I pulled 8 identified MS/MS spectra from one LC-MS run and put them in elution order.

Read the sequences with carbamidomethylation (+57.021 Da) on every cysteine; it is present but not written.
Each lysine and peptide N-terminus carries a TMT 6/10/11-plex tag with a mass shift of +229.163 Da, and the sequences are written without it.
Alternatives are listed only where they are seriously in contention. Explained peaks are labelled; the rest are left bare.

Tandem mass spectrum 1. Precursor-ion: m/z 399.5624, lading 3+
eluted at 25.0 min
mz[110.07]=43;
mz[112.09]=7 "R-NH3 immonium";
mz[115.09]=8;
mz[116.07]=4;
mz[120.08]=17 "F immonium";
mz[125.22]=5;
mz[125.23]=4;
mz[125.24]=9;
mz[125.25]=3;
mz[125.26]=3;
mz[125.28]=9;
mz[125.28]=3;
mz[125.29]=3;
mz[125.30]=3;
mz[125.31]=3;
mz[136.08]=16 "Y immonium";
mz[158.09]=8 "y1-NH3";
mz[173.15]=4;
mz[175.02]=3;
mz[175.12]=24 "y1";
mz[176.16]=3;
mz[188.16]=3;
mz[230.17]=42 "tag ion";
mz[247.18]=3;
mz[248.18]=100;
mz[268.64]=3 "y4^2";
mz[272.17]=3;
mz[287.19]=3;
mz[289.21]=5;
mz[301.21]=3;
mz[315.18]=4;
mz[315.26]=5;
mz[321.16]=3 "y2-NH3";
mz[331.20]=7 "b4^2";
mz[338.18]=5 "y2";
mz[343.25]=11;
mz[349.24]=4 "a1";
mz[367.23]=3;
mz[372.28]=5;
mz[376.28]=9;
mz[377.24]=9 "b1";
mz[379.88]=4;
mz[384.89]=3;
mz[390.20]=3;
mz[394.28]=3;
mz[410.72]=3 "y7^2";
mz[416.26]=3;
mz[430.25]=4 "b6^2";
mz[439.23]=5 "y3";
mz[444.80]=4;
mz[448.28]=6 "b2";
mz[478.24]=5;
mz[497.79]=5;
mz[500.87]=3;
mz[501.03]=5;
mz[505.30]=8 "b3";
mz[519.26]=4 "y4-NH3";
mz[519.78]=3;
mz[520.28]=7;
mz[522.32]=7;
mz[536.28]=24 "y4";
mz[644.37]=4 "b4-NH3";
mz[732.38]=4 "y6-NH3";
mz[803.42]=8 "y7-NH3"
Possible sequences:
1) FAGRPTYR: firm, 99%
Protein: Dimethylglycine dehydrogenase (DMGDH, A0A8C5A398) | Measured neutral mass: 1195.665 Da

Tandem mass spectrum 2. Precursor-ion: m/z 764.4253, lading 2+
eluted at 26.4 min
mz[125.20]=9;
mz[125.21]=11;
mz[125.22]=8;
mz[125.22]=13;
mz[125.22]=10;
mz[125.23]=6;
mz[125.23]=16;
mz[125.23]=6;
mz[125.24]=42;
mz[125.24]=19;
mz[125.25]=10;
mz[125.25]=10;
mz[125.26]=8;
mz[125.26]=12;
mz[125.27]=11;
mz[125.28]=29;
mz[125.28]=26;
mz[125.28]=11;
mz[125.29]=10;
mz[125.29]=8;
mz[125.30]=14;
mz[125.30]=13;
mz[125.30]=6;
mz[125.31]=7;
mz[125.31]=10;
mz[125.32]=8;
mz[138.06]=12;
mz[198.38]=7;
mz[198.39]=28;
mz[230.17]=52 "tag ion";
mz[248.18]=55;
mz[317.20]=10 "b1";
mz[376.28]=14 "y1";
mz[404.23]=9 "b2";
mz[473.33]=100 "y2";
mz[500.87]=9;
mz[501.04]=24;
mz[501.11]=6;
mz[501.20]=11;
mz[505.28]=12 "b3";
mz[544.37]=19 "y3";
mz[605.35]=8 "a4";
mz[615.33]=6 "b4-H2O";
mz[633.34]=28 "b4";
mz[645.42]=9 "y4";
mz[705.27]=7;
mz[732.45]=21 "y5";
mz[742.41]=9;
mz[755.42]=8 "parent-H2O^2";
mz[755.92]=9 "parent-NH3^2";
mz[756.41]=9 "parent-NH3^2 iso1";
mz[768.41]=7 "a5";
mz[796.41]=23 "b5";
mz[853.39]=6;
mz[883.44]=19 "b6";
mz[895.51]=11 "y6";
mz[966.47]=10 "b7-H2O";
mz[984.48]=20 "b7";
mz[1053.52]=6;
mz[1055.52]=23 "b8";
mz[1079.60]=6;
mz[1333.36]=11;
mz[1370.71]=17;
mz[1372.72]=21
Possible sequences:
1) SSTQYSTAPK: firm, 99%
Measured neutral mass: 1526.836 Da

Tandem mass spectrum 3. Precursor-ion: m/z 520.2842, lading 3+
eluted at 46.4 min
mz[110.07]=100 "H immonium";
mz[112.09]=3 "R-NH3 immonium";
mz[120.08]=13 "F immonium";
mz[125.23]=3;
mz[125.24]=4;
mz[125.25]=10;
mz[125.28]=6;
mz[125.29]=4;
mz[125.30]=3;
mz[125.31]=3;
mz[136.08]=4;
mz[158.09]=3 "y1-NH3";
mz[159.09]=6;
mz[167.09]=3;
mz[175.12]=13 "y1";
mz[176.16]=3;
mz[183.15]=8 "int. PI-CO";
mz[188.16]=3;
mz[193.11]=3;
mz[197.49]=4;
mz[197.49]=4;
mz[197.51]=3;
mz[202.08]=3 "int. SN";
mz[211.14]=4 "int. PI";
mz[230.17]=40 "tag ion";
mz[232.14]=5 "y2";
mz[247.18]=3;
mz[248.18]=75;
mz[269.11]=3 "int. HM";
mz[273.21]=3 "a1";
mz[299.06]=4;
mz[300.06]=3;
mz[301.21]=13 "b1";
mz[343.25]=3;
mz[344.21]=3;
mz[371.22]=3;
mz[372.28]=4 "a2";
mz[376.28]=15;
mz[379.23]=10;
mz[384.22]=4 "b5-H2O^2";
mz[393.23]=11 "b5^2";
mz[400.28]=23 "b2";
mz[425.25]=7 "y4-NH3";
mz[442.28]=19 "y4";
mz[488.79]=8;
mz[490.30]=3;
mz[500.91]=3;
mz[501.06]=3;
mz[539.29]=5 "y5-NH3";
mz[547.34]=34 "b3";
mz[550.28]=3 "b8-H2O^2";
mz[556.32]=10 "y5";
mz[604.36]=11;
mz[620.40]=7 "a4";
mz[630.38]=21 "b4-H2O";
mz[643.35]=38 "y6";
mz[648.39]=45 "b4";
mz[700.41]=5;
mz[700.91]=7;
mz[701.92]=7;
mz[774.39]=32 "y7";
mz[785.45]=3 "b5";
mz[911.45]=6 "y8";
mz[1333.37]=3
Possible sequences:
1) AVFTHMSNPIGR: firm, 99%
Protein: Thymidine phosphorylase (LOC115542463, A0A8C5BC34) | Measured neutral mass: 1557.831 Da

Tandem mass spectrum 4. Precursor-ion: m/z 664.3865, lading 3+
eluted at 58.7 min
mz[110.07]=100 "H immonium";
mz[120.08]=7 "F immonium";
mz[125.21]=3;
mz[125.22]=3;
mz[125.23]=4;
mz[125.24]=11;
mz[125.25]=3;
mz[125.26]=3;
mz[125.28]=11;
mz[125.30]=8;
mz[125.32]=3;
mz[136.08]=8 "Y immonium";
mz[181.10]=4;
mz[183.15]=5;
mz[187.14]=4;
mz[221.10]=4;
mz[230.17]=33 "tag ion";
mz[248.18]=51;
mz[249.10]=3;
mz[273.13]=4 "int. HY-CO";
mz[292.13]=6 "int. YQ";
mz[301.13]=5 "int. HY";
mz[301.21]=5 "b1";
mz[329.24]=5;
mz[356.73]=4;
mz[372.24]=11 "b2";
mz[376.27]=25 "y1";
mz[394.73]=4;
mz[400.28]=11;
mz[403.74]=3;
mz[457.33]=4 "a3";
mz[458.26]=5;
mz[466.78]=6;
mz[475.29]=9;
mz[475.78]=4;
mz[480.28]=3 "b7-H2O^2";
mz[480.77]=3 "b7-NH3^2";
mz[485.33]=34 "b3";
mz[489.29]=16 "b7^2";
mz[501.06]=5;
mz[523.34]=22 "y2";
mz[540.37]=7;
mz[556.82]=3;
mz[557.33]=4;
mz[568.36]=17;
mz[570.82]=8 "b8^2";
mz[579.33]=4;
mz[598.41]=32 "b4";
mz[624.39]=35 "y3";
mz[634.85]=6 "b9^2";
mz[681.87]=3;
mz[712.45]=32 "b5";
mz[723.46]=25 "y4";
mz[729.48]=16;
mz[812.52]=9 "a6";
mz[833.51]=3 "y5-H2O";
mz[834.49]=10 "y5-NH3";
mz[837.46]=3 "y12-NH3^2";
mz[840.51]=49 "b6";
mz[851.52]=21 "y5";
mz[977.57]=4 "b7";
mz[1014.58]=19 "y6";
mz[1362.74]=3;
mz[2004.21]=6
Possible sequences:
1) AALLNQHYQVTFK: firm, 99%
Measured neutral mass: 1990.138 Da

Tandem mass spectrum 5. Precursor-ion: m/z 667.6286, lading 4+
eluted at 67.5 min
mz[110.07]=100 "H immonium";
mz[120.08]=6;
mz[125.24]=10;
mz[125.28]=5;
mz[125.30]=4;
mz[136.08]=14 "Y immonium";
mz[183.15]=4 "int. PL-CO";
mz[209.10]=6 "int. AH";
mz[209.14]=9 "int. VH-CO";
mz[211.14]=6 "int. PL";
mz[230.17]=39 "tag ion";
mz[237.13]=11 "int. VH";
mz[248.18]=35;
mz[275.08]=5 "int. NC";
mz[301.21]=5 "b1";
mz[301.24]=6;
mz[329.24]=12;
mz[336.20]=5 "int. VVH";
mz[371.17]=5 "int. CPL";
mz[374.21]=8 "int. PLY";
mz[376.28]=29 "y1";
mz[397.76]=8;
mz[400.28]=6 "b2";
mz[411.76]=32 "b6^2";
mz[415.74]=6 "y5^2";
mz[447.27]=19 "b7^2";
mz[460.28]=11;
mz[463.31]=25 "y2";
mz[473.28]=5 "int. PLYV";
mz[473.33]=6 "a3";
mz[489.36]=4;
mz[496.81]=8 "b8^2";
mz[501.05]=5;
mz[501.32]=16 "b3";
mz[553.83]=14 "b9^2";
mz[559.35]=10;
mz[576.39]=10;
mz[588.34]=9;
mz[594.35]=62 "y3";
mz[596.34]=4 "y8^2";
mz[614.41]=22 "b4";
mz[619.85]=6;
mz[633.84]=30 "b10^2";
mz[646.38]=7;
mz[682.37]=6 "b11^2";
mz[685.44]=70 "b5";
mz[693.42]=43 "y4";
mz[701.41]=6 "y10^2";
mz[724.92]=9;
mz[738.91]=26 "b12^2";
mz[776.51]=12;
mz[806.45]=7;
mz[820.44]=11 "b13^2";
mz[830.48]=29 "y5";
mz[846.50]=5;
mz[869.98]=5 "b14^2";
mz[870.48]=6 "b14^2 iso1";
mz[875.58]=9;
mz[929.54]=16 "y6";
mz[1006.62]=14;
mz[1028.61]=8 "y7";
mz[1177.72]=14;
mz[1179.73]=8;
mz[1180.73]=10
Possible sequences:
1) AVTIAHAVNCPLYVVHVMSK: firm, 99%
Protein: Dihydropyrimidinase (DPYS, A0A8C5CPM1) | Measured neutral mass: 2666.485 Da

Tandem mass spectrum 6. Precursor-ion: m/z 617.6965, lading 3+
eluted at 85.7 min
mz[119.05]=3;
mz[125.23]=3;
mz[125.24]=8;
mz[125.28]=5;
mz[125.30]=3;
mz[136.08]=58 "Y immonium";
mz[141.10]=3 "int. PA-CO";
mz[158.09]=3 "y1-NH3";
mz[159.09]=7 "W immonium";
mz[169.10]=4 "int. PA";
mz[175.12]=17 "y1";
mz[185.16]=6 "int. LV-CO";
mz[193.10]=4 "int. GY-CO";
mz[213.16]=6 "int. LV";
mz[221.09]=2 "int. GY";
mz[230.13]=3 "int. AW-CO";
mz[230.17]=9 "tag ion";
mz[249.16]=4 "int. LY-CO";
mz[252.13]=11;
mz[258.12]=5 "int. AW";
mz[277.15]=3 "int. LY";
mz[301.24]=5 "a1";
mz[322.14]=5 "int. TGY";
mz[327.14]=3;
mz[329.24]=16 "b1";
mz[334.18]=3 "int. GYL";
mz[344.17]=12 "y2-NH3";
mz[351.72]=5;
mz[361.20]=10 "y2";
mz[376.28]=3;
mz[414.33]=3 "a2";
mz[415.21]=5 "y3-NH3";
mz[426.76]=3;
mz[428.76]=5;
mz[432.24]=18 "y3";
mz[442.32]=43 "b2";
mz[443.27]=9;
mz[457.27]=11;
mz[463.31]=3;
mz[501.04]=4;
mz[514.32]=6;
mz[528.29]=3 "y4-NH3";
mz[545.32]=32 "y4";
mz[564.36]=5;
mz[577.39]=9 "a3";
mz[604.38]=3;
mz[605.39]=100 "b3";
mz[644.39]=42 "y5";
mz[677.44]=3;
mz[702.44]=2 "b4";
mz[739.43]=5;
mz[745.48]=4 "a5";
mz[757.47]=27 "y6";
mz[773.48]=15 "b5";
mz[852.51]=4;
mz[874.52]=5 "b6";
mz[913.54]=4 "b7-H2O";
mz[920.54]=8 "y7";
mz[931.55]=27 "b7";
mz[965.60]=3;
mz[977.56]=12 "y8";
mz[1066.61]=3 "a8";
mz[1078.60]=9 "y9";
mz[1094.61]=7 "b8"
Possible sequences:
1) VLYPATGYLVLAWR: firm, 99%
Measured neutral mass: 1850.068 Da

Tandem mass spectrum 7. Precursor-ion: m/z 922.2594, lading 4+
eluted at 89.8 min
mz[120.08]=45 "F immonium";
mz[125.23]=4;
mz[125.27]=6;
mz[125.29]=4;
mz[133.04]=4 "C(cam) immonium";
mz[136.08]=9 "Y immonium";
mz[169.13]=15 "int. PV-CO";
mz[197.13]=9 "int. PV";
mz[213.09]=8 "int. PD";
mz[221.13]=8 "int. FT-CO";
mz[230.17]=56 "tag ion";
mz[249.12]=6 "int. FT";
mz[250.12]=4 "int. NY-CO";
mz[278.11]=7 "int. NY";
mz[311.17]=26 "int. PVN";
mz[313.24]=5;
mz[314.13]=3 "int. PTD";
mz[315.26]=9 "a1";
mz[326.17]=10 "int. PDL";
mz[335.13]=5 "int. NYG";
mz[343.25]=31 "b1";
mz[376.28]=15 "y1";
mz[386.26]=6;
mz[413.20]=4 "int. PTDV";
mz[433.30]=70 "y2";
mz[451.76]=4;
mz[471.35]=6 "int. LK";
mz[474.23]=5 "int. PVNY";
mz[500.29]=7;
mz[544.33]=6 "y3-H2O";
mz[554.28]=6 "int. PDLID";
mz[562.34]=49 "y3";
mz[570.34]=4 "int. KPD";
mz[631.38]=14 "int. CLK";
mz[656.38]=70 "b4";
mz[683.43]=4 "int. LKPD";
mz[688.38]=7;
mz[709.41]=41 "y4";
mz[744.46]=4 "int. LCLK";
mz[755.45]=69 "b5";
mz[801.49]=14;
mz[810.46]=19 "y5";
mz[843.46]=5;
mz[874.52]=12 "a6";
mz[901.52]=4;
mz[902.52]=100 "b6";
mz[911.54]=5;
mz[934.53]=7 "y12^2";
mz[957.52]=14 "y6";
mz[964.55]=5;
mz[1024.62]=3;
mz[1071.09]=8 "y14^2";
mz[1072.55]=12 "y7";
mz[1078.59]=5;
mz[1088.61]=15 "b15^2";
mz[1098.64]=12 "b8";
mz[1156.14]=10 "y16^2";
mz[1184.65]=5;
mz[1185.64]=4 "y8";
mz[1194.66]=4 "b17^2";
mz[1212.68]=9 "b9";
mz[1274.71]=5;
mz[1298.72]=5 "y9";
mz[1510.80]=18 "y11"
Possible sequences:
1) LPTDVFPVNYGLCLKPDLIDFTFEGK: firm, 99%
Protein: Aminopeptidase (npepps, A0A8C5D1X0) | Measured neutral mass: 3685.008 Da

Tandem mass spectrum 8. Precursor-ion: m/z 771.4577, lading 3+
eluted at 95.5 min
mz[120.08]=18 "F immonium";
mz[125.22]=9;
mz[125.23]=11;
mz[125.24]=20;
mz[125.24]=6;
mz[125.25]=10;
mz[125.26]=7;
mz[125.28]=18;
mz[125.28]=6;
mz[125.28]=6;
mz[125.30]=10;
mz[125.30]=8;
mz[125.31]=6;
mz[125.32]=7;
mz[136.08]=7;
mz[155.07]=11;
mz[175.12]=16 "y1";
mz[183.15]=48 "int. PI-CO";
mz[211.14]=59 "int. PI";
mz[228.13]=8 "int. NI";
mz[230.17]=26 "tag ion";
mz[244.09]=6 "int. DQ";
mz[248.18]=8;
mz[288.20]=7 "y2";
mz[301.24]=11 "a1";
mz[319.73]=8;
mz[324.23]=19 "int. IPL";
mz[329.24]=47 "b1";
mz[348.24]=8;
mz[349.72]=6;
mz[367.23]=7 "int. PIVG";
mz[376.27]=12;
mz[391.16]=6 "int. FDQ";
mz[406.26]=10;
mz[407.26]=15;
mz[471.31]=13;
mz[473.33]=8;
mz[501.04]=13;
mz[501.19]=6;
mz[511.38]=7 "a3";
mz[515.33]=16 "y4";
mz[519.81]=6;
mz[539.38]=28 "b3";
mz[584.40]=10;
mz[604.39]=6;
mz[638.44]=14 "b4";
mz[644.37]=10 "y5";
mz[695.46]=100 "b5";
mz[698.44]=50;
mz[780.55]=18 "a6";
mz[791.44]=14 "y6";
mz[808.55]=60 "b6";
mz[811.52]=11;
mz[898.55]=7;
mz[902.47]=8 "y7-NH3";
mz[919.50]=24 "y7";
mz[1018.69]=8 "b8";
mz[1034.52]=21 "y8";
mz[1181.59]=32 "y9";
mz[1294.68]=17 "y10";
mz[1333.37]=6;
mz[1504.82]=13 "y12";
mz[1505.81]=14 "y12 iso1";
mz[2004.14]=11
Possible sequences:
1) VPIVGIPLLFDQFENILR: firm, 99%
Protein: UDP-glucuronosyltransferase (LOC115531218, A0A8C5FA75) | Measured neutral mass: 2311.351 Da

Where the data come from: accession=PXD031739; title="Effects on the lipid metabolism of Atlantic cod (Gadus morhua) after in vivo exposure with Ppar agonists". Species: Gadus morhua. The sample: material: liver. Digestion was done with trypsin. These are HCD spectra acquired on Q Exactive.